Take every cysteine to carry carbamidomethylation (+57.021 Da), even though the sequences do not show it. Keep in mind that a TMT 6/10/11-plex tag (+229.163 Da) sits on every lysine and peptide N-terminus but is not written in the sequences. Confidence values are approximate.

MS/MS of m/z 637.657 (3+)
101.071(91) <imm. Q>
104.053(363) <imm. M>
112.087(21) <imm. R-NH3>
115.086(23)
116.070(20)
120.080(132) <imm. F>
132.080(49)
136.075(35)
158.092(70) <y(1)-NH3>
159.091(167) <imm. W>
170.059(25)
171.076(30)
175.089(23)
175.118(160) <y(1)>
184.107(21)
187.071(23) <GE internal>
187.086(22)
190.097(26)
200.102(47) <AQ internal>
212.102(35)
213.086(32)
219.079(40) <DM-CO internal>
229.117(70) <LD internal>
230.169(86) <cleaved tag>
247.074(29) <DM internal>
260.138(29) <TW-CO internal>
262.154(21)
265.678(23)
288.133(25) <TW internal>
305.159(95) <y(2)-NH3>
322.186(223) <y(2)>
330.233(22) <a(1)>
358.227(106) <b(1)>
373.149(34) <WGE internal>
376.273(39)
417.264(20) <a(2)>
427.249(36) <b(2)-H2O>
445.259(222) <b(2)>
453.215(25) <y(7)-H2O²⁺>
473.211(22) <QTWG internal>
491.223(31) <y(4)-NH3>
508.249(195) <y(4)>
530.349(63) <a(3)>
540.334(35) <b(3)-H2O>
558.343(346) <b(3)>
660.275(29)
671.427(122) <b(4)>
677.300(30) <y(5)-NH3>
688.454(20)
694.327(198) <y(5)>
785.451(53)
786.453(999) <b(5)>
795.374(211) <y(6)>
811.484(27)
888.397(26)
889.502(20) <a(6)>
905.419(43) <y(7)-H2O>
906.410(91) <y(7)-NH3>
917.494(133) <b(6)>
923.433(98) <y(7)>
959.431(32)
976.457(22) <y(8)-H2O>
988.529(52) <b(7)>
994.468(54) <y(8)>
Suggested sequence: QSLLDMAQTWGEFR 99%
Modified residues: only the fixed ones; Calculated monoisotopic mass: 1909.9559 Da; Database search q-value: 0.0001; Protein match: Branched-chain-amino-acid aminotransferase, mitochondrial (BCAT2, O15382); Organism: Homo sapiens; Observed mass: 1909.949 Da

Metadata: Sample: Homo sapiens. Recorded for this sample: strain: A549; material: cells; time: 3 days after transfection; medium: DMEM with 10% fetal calf serum; mixed conditions: siControl and siKMT9alpha knock-down, 4 replicates each. Peptides were produced with trypsin as the protease. Tandem mass spectra were obtained on Q Exactive by means of HCD fragmentation.